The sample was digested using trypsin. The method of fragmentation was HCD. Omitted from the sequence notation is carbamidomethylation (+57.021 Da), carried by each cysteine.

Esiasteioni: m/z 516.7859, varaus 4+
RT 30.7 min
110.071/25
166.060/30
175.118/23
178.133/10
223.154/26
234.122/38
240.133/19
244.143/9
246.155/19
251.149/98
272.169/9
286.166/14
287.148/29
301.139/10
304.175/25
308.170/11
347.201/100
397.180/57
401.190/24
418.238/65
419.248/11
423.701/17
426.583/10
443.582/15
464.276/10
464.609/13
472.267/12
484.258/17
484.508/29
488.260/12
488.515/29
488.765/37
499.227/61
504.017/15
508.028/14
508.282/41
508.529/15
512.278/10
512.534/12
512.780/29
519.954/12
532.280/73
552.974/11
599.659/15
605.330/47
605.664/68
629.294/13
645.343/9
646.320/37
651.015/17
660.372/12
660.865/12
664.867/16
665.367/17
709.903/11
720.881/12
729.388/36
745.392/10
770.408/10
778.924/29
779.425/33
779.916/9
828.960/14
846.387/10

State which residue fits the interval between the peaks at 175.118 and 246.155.
The difference is 71.037, which corresponds to alanine (A), residue mass 71.037.

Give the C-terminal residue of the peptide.
It is arginine (R).

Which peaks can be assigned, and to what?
{"110.071": "immonium H", "175.118": "y1", "223.154": "a2", "246.155": "y2", "251.149": "b2", "308.170": "b3", "347.201": "y3", "418.238": "y4", "443.582": "y12 3+", "488.515": "y18 4+", "488.765": "y18 4+ iso1", "508.282": "b5", "512.278": "parent-H2O 4+", "512.534": "parent-H2O 4+ iso1", "512.780": "parent-H2O 4+ iso2", "532.280": "y5", "605.330": "y17 3+", "605.664": "y17 3+ iso1", "629.294": "y6-NH3", "646.320": "y6", "651.015": "y18 3+", "660.372": "b12 2+", "664.867": "y12 2+", "665.367": "y12 2+ iso1", "709.903": "b13 2+", "720.881": "y13-NH3 2+", "729.388": "y13 2+", "745.392": "y7", "770.408": "y14-NH3 2+", "778.924": "y14 2+", "779.425": "y14 2+ iso1"}

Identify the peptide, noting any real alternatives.
#1 LHGTVVEGRKIEVNNATAR (firm, 99%)